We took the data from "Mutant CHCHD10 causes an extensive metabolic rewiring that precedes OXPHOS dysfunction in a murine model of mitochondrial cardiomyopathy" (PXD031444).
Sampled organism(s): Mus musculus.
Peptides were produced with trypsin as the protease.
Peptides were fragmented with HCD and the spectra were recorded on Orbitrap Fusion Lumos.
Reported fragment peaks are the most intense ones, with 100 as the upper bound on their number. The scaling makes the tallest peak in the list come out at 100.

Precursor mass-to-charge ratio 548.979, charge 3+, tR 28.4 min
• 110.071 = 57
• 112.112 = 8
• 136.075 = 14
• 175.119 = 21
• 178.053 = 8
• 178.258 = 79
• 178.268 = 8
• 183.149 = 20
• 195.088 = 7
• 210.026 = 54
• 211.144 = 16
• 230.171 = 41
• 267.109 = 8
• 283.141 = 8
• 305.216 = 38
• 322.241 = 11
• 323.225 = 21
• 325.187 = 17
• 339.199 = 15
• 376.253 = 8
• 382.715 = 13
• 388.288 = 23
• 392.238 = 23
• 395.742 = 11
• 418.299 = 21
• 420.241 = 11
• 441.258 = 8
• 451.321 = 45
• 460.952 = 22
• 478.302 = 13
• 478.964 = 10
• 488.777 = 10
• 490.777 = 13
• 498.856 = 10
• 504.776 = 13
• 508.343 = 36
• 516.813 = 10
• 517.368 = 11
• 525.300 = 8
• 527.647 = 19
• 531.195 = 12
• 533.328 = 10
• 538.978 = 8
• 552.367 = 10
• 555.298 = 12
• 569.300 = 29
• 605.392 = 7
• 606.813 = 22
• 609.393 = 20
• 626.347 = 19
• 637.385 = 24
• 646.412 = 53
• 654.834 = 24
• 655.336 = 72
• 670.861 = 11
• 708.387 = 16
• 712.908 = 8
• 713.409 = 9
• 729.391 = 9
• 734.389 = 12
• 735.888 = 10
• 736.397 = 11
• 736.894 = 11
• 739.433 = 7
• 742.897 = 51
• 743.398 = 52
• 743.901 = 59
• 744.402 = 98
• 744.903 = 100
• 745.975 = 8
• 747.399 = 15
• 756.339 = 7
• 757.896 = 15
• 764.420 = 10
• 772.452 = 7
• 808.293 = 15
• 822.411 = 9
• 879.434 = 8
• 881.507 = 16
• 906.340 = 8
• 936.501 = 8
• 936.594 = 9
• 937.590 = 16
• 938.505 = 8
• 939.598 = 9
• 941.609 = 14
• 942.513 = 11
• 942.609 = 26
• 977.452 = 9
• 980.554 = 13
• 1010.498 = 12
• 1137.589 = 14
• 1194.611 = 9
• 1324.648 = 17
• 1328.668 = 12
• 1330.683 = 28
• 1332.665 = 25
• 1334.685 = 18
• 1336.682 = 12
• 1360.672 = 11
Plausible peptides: {"(tmtpro)-RSESPFEGK(tmtpro)": "90%"}
Chemical formula: C60[13C]14H119N15[15N]4O22; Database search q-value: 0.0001; Taxon: Mus musculus
Matched peaks:
  451.321 y_1
  508.343 y_2
  637.385 y_3
  881.507 y_5
  441.258 y_5^2+
  339.199 b_3^2+
  764.420 b_4
  382.715 b_4^2+
  504.776 b_6^2+
  1137.589 b_7
  569.300 b_7^2+
  1194.611 b_8
  747.399 b_4-17
  305.216 whole tag